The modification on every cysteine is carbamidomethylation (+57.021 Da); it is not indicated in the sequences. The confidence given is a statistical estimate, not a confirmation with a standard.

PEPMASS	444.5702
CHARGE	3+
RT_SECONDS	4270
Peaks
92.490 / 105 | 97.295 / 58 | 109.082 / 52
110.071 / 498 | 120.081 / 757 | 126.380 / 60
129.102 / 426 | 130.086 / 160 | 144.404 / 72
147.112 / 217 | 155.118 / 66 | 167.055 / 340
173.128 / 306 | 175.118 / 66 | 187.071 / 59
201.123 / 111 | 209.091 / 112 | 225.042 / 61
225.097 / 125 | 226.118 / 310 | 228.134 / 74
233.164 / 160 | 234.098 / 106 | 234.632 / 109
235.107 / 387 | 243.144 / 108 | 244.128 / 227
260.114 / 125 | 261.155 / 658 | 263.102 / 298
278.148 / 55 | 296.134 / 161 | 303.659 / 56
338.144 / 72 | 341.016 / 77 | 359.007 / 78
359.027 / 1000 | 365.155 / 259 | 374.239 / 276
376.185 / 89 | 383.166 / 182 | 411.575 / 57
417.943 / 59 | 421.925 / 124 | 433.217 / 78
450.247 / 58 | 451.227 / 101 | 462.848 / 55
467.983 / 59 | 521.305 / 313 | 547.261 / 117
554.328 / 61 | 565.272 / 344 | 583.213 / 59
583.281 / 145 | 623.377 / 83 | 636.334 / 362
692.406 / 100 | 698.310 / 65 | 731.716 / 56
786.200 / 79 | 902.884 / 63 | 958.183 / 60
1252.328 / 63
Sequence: GTHSISLDFINK (firm)
Modified residues: none | Bonds covered: 8 of 11 | Protein match: Vitellogenin domain-containing protein (apobb.1, A0A671W882) | Taxon: Sparus aurata | Precursor neutral mass: 1330.689 Da
Annotated peaks: immonium H at 110.071 | immonium F at 120.081 | y1-H2O at 129.102 | y1-NH3 at 130.086 | y1 at 147.112 | int(SI-CO) at 173.128 | int(SI) at 201.123 | int(HS) at 225.097 | int(IN) at 228.134 | int(DF-CO) at 235.107 | y2-H2O at 243.144 | y2-NH3 at 244.128 | y2 at 261.155 | int(DF) at 263.102 | b3 at 296.134 | b4-H2O at 365.155 | y3 at 374.239 | int(LDF) at 376.185 | b4 at 383.166 | y4 at 521.305 | b6-H2O at 565.272 | b6 at 583.281 | y5 at 636.334

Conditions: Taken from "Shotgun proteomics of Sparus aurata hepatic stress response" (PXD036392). Sample origin: Sparus aurata. Experimental condition: material: liver; trial: overcrowding; time: 54 days. The proteins had been digested by trypsin. For these measurements the instrument was Q Exactive.